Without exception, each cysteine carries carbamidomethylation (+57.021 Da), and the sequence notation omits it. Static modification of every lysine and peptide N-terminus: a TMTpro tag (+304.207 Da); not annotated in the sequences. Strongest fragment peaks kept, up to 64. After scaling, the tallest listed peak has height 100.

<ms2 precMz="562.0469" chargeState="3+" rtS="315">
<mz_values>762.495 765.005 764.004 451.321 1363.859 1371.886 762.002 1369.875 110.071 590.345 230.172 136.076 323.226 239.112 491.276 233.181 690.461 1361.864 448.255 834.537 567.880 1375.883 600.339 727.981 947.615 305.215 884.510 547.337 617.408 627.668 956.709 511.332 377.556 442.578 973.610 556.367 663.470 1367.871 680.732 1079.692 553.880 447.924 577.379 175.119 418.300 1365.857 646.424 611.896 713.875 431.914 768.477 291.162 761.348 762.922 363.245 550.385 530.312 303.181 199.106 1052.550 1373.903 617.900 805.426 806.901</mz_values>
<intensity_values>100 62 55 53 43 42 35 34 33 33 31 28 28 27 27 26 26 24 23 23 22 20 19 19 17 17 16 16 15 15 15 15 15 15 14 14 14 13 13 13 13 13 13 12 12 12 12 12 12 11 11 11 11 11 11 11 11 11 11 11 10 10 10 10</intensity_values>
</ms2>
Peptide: KLGNLVK
Certainty: 90%
Mods: only the fixed ones; Chemical formula: C59[13C]21H141N13[15N]6O18; Error: -2.4 ppm; Cleavages seen: 5 of 6; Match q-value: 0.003; Order not fixed by the main ion series: G3-N4
Fragment ions:
451.321	y_1
834.537	y_5
567.880	b_5 2+
947.615	y_6
305.215	cleaved tag
617.408	b_6 2+
511.332	b_4 2+
556.367	precursor-NH3 3+
663.470	y_3
550.385	y_2

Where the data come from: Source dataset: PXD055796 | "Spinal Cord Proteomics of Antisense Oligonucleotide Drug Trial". The origin of the sample is Homo sapiens. Sample details: run type: fraction series; material: spinal cord tissue; extract: high-pH reversed-phase peptide fraction; fraction: 49. Peptides were produced with trypsin as the protease. MS2 spectra: HCD, acquired on Orbitrap Astral.